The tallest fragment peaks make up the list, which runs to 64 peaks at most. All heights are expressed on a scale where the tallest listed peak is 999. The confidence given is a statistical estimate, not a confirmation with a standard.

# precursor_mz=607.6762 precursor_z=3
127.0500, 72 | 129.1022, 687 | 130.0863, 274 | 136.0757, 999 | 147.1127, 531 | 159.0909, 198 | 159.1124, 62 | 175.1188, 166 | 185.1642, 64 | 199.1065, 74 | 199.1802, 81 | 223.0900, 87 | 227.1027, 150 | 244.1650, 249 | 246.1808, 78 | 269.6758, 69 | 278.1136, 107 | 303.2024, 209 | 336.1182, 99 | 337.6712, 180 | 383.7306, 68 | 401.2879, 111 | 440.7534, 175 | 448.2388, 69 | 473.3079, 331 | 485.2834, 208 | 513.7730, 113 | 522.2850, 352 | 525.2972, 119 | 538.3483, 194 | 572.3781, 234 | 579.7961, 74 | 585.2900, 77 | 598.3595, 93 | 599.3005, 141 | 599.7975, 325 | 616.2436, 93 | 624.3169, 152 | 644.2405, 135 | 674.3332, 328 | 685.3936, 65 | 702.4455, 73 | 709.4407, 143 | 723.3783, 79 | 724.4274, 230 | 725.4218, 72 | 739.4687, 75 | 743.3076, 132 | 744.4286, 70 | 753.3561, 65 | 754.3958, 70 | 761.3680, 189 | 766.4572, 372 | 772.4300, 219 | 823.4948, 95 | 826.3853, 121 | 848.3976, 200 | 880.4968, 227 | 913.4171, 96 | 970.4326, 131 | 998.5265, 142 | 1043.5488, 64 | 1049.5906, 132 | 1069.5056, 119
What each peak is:
y5	724.43
b7	772.43
b4	485.28
imm(W)	159.09
y4	538.35
y1	175.12
b9	998.53
y8	1049.59
y8 2+	525.30
y3	401.29
y6	823.49
b5	598.36
y4 2+	269.68
b6	685.39
Peptide call: RLTNLSSPEVWHLLR - 0.99
Bonds covered: 9 of 14
Organism: Homo sapiens
Observed mass: 1820.007 Da

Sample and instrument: Taxon: Homo sapiens. Sample details: strain: HEK293; material: cell lysate; extract: GFP-Trap affinity pull-down. The digestion used trypsin. Note that the data were acquired on Q Exactive HF-X with HCD fragmentation.